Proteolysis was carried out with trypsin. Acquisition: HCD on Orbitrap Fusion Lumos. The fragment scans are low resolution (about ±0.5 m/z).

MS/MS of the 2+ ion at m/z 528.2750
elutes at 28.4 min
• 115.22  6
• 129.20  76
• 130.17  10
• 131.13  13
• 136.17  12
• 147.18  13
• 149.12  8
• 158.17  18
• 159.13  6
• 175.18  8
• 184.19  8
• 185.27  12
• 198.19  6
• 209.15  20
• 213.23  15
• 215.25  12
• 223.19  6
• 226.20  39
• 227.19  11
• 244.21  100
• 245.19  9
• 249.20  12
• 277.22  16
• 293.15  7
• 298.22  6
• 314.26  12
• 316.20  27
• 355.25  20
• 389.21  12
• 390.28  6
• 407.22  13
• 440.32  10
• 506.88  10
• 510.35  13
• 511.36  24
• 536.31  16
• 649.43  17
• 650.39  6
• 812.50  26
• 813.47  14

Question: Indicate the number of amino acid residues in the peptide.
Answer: A total of 8 residues.

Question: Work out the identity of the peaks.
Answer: [(129.20, "y1-18"), (136.17, "Y immonium"), (147.18, "y1"), (226.20, "b2-18 or y2-18"), (244.21, "y2 or b2"), (355.25, "y3-18"), (389.21, "b3-18"), (407.22, "b3"), (536.31, "y4"), (649.43, "y5"), (650.39, "y5+i"), (812.50, "y6"), (813.47, "y6+i")]

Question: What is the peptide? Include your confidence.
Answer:
1) DKYIYEPK (prob. 99%)

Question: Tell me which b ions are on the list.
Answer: b3.

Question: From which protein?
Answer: Ubiquinol-cytochrome c reductase complex 14 kDa protein (Tb10.70.2970, Q38BH2), residues 156 to 163.